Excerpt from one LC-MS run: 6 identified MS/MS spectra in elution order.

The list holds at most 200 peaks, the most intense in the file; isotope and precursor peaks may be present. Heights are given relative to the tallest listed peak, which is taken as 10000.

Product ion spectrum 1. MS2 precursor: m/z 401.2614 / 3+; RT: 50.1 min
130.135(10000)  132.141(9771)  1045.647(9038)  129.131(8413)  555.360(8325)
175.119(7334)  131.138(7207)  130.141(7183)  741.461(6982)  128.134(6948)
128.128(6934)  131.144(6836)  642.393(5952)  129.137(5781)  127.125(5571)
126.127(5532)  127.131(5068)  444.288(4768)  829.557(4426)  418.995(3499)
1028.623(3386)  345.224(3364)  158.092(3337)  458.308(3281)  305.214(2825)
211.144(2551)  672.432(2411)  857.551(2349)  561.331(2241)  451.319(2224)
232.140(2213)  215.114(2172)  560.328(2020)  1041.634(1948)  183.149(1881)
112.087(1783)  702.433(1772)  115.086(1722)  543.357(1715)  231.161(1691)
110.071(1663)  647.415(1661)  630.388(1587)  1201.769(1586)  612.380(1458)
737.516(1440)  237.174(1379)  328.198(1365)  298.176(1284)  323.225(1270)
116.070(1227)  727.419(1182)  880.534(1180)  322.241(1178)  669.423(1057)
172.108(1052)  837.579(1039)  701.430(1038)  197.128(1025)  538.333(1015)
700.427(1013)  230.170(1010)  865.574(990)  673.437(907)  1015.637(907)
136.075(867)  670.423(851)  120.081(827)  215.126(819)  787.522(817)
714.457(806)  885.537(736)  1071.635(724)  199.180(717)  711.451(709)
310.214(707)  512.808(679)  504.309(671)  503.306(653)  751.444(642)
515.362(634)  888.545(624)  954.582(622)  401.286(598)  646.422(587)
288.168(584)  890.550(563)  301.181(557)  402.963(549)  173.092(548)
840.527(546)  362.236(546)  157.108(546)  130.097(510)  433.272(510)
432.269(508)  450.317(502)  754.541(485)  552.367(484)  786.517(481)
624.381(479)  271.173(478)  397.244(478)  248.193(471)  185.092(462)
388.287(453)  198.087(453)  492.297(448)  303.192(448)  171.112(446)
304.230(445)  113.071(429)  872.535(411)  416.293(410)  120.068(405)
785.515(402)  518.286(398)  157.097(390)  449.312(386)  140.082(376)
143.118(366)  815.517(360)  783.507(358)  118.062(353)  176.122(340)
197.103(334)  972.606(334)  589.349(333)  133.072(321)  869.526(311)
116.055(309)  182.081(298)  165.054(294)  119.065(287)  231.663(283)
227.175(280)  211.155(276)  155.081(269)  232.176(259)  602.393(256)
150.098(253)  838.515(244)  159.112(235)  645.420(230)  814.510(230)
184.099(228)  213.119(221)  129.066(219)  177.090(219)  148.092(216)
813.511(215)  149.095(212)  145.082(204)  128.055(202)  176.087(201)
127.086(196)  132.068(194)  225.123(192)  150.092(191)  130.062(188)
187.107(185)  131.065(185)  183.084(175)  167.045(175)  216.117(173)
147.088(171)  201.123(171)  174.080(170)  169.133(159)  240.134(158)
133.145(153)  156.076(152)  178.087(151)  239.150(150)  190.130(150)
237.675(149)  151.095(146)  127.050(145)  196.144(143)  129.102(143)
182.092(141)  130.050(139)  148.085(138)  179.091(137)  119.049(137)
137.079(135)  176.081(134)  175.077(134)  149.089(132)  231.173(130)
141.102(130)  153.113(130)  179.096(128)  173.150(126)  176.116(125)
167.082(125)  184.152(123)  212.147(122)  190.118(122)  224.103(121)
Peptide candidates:
1. (+304.21)-RVSPLIGR - 0.99
Share of listed intensity explained: 59% | Cleavages seen: 7 of 7 | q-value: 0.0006 | Precursor neutral mass: 1200.762 Da
Marked peaks:
112.087,Imm-R-NH3
126.127,reporter
127.125,reporter
127.131,reporter
128.128,reporter
128.134,reporter
129.131,reporter
129.137,reporter
130.135,reporter
130.141,reporter
131.138,reporter
131.144,reporter
132.141,reporter
133.145,reporter
157.108,y1-H2O
158.092,y1-NH3
175.119,y1
215.114,y2-NH3
216.117,y2-NH3 M+1
231.161,b1²⁺
231.663,b1²⁺ M+1
232.140,y2
298.176,int SPL
305.214,cleaved tag
328.198,y3-NH3
345.224,y3
397.244,int VSPL
458.308,y4
538.333,y5-NH3
543.357,b2-NH3
555.360,y5
624.381,y6-H2O
630.388,b3-NH3
642.393,y6
647.415,b3
741.461,y7
829.557,a5
840.527,b5-NH3
857.551,b5
1201.769,parent

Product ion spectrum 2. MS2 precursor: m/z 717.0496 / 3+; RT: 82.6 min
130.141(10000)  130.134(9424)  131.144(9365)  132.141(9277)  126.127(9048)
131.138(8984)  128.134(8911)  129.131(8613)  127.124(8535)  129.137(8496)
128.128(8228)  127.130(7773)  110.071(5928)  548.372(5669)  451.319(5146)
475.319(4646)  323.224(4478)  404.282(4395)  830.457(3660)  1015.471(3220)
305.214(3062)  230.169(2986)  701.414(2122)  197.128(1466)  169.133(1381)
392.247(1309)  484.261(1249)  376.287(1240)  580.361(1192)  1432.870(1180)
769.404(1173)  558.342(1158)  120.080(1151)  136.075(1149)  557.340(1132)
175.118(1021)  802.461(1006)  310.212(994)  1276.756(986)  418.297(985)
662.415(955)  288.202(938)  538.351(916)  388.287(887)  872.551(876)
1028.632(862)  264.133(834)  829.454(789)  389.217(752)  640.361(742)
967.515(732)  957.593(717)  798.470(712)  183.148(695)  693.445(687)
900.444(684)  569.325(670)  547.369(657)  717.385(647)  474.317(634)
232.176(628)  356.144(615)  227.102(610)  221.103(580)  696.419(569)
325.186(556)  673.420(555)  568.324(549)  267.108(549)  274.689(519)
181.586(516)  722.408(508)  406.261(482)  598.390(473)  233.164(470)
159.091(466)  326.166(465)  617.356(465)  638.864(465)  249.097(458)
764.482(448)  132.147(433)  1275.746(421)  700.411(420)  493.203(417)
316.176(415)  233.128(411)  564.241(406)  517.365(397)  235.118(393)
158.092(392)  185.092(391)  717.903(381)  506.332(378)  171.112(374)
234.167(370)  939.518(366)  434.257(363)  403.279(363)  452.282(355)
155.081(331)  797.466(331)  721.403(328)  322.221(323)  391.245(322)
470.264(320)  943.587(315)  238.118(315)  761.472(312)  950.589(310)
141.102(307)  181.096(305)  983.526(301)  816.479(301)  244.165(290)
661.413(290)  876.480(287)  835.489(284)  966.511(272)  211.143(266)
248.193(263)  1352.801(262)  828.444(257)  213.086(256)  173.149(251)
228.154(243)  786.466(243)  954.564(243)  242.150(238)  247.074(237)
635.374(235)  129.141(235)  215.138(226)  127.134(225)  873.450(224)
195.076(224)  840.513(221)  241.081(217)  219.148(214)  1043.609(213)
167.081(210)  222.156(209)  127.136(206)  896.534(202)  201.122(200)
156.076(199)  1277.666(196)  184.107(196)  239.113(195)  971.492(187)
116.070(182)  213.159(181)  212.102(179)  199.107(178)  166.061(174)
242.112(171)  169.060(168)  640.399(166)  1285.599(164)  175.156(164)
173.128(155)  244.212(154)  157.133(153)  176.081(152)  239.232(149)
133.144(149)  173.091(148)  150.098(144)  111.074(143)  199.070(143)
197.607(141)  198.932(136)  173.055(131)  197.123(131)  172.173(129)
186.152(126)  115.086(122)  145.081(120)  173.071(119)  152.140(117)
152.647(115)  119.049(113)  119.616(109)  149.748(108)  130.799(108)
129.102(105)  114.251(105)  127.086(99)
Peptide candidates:
1. (+304.21)-TYAEMDPTTAALEK(+304.21) - 0.99
Share of listed intensity explained: 57% | Cleavages seen: 10 of 13 | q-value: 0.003 | Precursor neutral mass: 2148.127 Da
Marked peaks:
126.127,reporter
127.124,reporter
127.130,reporter
127.134,reporter
127.136,reporter
128.128,reporter
128.134,reporter
129.131,reporter
129.137,reporter
129.141,reporter
130.134,reporter
130.141,reporter
131.138,reporter
131.144,reporter
132.141,reporter
132.147,reporter
133.144,reporter
136.075,Imm-Y
305.214,cleaved tag
406.261,b1
451.319,y1
569.325,b2
580.361,y2
640.361,b3
693.445,y3
764.482,y4
769.404,b4
900.444,b5
1015.471,b6

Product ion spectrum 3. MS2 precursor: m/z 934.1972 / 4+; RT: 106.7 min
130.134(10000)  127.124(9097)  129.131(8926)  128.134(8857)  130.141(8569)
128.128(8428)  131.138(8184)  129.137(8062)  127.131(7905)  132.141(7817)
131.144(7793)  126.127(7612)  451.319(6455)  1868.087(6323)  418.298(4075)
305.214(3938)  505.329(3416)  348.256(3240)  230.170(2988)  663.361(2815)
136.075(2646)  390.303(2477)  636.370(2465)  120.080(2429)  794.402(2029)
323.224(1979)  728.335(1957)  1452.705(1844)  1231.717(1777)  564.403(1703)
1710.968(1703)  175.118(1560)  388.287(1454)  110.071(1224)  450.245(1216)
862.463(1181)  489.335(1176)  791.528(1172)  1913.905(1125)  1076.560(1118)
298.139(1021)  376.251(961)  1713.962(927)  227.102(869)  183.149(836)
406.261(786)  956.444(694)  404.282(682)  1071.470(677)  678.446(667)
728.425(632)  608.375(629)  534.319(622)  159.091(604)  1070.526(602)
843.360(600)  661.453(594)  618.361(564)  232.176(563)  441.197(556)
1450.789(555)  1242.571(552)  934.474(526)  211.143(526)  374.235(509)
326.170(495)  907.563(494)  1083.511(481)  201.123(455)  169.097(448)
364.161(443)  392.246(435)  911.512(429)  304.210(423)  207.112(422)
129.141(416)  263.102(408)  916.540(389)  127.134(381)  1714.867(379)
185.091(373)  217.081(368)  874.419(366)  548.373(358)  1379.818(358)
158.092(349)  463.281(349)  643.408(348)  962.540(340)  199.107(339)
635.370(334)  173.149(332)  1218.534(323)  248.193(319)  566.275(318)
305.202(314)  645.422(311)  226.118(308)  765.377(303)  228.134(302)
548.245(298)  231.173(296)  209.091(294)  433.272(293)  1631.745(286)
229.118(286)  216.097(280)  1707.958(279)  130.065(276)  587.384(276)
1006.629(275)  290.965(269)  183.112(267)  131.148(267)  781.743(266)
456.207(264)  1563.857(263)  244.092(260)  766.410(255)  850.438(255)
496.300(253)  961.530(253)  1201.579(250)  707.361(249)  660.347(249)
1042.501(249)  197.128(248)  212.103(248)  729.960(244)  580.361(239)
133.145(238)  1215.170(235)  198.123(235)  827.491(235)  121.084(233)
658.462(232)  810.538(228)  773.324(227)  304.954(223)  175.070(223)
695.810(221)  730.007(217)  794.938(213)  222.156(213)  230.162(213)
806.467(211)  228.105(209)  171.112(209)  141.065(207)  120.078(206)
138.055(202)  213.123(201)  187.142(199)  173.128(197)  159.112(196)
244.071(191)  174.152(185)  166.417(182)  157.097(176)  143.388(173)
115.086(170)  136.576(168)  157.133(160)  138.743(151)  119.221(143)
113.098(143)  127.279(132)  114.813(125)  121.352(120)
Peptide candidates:
1. (+304.21)-SAAEMYGSVPEHPSPSPLLSSSFDLDYDFQR - 0.90
Share of listed intensity explained: 61% | Cleavages seen: 13 of 30 | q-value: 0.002 | Precursor neutral mass: 3732.760 Da
Marked peaks:
110.071,Imm-H
120.080,Imm-F
121.084,Imm-F M+1
126.127,reporter
127.124,reporter
127.131,reporter
127.134,reporter
128.128,reporter
128.134,reporter
129.131,reporter
129.137,reporter
129.141,reporter
130.134,reporter
130.141,reporter
131.138,reporter
131.144,reporter
131.148,reporter
132.141,reporter
133.145,reporter
136.075,Imm-Y
158.092,y1-NH3
175.118,y1
305.214,cleaved tag
326.170,int VPE
364.161,int PEH
392.246,b1
450.245,y3
463.281,b2
534.319,b3
548.245,y4-NH3
635.370,a4
663.361,b4
728.335,y5
766.410,a5
794.402,b5
843.360,y6
874.419,b14²⁺
956.444,y7
1071.470,y8
1083.511,b8-H2O
1218.534,y9
1913.905,b16-H2O

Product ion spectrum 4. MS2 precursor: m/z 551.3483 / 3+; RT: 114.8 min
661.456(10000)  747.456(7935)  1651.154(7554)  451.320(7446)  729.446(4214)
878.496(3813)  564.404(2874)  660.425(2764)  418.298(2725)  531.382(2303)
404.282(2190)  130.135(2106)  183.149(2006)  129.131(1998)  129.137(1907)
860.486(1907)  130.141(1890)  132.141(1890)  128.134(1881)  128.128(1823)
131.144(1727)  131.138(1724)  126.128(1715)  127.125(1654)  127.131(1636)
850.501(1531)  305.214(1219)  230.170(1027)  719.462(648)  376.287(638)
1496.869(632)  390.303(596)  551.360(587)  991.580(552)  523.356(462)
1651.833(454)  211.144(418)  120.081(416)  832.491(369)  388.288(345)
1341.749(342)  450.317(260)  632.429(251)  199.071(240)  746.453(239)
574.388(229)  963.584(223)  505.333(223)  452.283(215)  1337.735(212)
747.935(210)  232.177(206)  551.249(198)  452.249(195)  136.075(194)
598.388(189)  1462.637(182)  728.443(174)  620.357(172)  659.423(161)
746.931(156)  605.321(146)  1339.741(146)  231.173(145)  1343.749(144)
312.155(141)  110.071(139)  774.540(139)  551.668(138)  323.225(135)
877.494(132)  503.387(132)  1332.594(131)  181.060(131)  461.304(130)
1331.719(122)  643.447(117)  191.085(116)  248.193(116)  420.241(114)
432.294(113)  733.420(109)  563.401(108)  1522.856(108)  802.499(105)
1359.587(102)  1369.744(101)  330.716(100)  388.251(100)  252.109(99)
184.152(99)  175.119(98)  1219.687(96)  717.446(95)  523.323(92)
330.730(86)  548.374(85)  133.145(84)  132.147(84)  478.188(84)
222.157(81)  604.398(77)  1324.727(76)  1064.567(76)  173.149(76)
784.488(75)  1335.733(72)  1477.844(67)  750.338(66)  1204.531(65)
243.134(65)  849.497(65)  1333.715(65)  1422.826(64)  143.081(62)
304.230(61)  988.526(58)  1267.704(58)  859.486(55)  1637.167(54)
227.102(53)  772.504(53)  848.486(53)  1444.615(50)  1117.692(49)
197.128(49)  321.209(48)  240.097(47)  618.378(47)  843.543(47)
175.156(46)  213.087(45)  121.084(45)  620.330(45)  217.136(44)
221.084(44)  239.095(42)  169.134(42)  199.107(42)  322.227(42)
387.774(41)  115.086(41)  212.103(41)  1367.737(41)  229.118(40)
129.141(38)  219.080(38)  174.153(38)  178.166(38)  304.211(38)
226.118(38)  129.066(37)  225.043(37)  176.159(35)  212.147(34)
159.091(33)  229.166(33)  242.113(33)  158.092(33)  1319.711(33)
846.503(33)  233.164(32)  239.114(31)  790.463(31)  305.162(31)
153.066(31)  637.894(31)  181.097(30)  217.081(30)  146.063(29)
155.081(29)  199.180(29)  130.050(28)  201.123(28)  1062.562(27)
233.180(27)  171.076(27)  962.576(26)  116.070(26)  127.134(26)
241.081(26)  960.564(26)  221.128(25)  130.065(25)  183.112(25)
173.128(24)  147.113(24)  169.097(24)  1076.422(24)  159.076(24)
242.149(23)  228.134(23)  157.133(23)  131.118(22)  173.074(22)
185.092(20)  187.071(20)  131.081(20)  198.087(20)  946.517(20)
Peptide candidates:
1. (+304.21)-LLESMIPIK(+304.21) - 0.99
Share of listed intensity explained: 75% | Cleavages seen: 8 of 8 | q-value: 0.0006 | Precursor neutral mass: 1651.023 Da
Marked peaks:
126.128,reporter
127.125,reporter
127.131,reporter
127.134,reporter
128.128,reporter
128.134,reporter
129.131,reporter
129.137,reporter
129.141,reporter
130.135,reporter
130.141,reporter
131.138,reporter
131.144,reporter
132.141,reporter
132.147,reporter
133.145,reporter
183.149,int IP-CO
184.152,int IP-CO M+1
191.085,int SM-CO
199.071,int ES-H2O
211.144,int IP
212.147,int IP M+1
217.081,int ES
219.080,int SM
243.134,int LE
305.214,cleaved tag
387.774,y4²⁺
390.303,a1
418.298,b1
451.320,y1
503.387,a2
531.382,b2
564.404,y2
632.429,a3
643.447,y3-H2O
660.425,b3
661.456,y3
719.462,a4
729.446,b4-H2O
747.456,b4
774.540,y4
850.501,a5
860.486,b5-H2O
878.496,b5
963.584,a6
991.580,b6

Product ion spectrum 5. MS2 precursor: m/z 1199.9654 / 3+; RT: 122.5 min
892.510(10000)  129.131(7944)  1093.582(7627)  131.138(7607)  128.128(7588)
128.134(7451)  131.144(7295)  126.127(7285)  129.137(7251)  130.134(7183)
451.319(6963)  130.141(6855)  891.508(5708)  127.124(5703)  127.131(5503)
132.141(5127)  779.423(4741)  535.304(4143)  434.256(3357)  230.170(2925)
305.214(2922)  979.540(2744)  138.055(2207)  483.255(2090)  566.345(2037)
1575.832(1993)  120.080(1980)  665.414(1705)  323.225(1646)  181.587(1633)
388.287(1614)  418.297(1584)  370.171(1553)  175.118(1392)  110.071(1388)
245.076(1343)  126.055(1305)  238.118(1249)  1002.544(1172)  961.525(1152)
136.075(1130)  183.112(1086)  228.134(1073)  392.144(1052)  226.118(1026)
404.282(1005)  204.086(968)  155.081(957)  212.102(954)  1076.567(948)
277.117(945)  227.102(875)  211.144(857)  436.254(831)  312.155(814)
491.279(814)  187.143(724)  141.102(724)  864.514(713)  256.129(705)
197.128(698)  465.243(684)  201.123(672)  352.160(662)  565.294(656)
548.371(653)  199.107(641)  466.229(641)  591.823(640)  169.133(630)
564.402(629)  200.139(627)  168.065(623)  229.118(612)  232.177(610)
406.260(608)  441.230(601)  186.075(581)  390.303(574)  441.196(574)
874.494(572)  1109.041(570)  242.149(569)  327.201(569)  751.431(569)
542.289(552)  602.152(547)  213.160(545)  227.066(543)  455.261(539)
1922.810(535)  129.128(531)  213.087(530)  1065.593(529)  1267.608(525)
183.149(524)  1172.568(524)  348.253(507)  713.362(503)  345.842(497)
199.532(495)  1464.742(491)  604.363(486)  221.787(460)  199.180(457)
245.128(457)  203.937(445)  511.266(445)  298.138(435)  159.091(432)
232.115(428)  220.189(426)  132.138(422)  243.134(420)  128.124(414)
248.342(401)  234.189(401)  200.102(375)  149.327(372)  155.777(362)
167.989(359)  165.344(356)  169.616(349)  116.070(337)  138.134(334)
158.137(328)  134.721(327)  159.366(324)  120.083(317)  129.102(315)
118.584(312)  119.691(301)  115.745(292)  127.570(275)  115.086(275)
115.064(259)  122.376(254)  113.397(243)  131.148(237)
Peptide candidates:
1. (+304.21)-ETPFLSNPGTNLVFEDEISALQPEVDK(+304.21) - 0.90
Share of listed intensity explained: 76% | Cleavages seen: 11 of 26 | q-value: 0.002 | Precursor neutral mass: 3596.874 Da
Marked peaks:
120.080,Imm-F
126.127,reporter
127.124,reporter
127.131,reporter
128.124,reporter
128.128,reporter
128.134,reporter
129.128,reporter
129.131,reporter
129.137,reporter
130.134,reporter
130.141,reporter
131.138,reporter
131.144,reporter
131.148,reporter
132.138,reporter
132.141,reporter
155.081,int PG
183.112,int LS-H2O
199.107,int TP
200.139,int NL-CO
201.123,int LS
212.102,int NP
213.160,int LV
226.118,int QP
227.066,int ED-H2O
227.102,int PE
228.134,int NL
229.118,int EV
238.118,int PGT-H2O
242.149,int LQ
243.134,int EI
245.076,int ED
245.128,int PF
256.129,int PGT
277.117,int FE
305.214,cleaved tag
327.201,int NLV
370.171,int NPGT
392.144,int FED
406.260,a1
434.256,b1
441.196,int PEVD
451.319,y1
483.255,int PGTNL
535.304,b2
566.345,y2
604.363,a3
665.414,y3
751.431,a4
779.423,b4
864.514,a5
874.494,b5-H2O
891.508,y5
892.510,b5
961.525,b6-H2O
979.540,b6
1002.544,y6-NH3
1065.593,a7
1093.582,b7
1575.832,b12

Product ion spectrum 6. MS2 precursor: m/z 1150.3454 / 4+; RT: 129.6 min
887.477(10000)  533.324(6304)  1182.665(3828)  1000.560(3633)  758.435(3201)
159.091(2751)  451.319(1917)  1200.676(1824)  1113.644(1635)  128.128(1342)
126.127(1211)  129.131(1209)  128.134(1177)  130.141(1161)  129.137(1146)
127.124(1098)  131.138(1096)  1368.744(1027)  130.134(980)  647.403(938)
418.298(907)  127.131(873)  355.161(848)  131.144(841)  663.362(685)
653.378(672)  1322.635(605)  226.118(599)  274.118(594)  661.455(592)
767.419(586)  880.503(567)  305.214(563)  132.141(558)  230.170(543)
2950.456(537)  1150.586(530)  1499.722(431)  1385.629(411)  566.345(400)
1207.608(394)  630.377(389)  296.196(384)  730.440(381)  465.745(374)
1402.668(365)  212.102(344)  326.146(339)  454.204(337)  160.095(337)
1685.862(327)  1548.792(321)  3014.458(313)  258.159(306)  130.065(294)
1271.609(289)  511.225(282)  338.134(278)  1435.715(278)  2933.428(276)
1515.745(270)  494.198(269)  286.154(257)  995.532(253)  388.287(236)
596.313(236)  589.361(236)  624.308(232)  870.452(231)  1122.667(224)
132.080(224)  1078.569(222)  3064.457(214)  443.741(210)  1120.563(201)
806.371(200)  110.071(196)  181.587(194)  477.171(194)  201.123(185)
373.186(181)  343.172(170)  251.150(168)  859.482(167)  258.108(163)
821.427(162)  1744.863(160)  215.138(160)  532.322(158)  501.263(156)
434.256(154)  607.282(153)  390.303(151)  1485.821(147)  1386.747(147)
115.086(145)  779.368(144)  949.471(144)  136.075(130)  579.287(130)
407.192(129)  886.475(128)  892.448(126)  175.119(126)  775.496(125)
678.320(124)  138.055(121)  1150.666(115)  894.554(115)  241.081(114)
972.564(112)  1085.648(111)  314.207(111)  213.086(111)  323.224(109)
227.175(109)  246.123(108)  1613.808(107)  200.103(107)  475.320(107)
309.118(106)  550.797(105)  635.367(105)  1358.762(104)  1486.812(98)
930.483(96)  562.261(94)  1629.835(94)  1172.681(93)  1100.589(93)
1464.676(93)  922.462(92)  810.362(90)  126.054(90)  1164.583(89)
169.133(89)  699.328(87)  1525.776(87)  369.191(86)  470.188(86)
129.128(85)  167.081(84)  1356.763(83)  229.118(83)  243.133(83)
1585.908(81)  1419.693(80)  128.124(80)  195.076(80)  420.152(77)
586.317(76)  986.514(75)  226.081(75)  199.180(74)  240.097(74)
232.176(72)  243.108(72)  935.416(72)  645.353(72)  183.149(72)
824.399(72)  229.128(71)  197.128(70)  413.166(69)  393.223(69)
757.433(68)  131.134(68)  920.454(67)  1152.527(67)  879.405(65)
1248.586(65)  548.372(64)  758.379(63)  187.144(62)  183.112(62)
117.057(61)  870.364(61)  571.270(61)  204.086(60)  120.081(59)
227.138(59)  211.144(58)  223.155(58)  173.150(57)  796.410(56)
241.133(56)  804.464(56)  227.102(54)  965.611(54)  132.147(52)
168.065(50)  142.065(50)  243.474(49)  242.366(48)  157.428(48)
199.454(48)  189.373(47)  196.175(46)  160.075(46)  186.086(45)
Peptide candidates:
1. (+304.21)-LDPQELLSWVVPNNQGIAQEEALHLIDEM(+15.99)DLNSDK(+304.21) - 0.99
Share of listed intensity explained: 80% | Cleavages seen: 19 of 34 | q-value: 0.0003 | Precursor neutral mass: 4597.352 Da
Marked peaks:
110.071,Imm-H
126.127,reporter
127.124,reporter
127.131,reporter
128.124,reporter
128.128,reporter
128.134,reporter
129.128,reporter
129.131,reporter
129.137,reporter
130.134,reporter
130.141,reporter
131.134,reporter
131.138,reporter
131.144,reporter
132.141,reporter
132.147,reporter
159.091,Imm-W
160.095,Imm-W M+1
169.133,int VP-CO
183.112,int LS-H2O
186.086,int QG
197.128,int VP
199.180,int LL-CO
200.103,int AQ
201.123,int LS
212.102,int PN
213.086,int DP
215.138,int EL-CO
223.155,int LH-CO
226.118,int PQ
227.175,int LL
229.118,int ID
240.097,int QE-H2O
243.108,int NQ
243.133,int EL
246.123,int SW-CO
251.150,int LH
258.108,int QE
258.159,int WV-CO
274.118,int SW
286.154,int WV
296.196,int VVP
305.214,cleaved tag
314.207,int LLS
326.146,int PNN
355.161,int PQE
373.186,int SWV
390.303,a1
418.298,b1
451.319,y1
454.204,int PNNQ
470.188,int DPQE
511.225,int PNNQG
533.324,b2
566.345,y2
624.308,int PNNQGI
630.377,b3
635.367,y3-H2O
653.378,y3
730.440,a4
758.435,b4
767.419,y4
859.482,a5
870.452,b5-NH3
880.503,y5
887.477,b5
972.564,a6
995.532,y6
1000.560,b6
1078.569,y7-CH4SO
1085.648,a7
1113.644,b7
1172.681,a8
1182.665,b8-H2O
1200.676,b8
1207.608,y8-CH4SO
1271.609,y8
1322.635,y9-CH4SO
1358.762,a9
1368.744,b9-H2O
1386.747,b9
1435.715,y10-CH4SO
1485.821,b10
1486.812,b10 M+1
1499.722,y10
1685.862,y12-CH4SO
2950.456,y24-CH4SO
3014.458,y24

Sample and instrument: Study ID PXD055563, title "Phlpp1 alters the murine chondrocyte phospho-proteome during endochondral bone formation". This sample is of Mus musculus origin. Conditions of this sample: material: chondrocytes; extract: total protein (unenriched); fraction: 10. Proteolysis: trypsin. For these measurements the instrument was Orbitrap Fusion Lumos.